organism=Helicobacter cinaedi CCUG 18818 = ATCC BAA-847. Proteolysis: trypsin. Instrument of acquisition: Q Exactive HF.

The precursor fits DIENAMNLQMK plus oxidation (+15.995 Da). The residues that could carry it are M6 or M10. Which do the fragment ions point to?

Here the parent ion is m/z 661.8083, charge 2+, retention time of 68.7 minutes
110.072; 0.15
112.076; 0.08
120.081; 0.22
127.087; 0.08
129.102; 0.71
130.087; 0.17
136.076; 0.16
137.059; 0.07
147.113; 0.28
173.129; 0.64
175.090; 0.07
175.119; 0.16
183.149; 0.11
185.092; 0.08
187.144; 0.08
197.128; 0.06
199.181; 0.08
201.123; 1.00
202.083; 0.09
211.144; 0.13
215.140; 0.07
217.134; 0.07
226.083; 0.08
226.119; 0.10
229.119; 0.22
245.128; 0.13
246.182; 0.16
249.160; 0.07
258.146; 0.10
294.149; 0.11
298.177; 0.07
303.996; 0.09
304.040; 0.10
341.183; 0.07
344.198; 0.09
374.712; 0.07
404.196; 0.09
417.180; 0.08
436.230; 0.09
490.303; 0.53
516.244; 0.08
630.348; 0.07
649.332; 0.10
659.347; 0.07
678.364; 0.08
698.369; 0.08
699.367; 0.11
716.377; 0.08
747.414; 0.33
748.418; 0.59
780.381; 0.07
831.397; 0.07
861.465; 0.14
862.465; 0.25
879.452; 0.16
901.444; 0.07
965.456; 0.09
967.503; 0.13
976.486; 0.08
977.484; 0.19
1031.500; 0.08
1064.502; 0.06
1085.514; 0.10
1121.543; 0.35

Looking at y2 at 294.149 and y5 at 649.332, the match is with M10, not with M6. The modification is located at M10, i.e. DIENAMNLQM[+15.9949]K.

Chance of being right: 0.99
Marked peaks: 129.10 y1-18; 130.09 y1-17; 147.11 y1; 201.12 a2; 229.12 b2; 294.15 y2; 404.20 y3-18; 649.33 y5; 716.38 y6-64; 780.38 y6; 965.46 y8